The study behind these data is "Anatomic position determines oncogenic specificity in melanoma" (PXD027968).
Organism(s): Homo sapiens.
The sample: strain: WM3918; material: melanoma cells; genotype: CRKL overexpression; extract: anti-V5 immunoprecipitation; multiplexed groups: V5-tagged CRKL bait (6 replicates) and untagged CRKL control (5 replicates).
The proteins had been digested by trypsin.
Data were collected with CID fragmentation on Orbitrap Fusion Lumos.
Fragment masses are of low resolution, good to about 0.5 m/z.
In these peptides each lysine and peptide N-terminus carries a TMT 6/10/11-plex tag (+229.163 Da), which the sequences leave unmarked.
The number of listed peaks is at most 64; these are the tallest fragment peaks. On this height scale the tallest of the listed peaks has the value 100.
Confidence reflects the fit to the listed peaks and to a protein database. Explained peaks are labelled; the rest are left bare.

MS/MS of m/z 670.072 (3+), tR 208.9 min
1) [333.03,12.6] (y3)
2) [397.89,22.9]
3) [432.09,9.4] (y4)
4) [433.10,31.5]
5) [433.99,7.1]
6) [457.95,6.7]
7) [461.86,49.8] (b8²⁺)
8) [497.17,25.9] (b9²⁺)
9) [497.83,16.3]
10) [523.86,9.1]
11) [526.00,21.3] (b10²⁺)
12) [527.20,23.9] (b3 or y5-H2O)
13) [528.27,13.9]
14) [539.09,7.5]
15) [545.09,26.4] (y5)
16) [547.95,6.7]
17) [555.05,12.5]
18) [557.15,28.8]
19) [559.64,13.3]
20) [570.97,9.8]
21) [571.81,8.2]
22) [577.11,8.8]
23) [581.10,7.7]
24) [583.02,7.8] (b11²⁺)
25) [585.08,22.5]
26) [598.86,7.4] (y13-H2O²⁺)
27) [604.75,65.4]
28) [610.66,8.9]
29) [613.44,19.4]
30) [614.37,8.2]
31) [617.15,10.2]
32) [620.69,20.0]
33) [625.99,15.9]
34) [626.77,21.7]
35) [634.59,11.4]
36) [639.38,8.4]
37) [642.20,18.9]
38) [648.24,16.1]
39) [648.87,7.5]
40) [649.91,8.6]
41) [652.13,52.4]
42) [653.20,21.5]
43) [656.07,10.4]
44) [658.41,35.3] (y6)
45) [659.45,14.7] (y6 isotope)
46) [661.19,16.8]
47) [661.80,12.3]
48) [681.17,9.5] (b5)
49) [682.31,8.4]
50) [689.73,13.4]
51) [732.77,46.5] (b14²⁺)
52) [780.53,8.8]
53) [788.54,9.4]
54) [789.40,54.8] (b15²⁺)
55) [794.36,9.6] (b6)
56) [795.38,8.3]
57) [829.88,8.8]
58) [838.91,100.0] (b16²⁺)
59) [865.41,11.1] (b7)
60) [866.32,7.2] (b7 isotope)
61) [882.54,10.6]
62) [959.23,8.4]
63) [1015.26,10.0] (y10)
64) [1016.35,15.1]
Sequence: IAIPGLAGAGNSVLLVSNL (90%)
Modified residues: only the fixed ones; Explained intensity: 42%; Bond coverage: 11 of 18; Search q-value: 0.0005; Observed mass: 2007.194 Da; Stretches of unproven order: I1-G5, S12-V13, S17-L19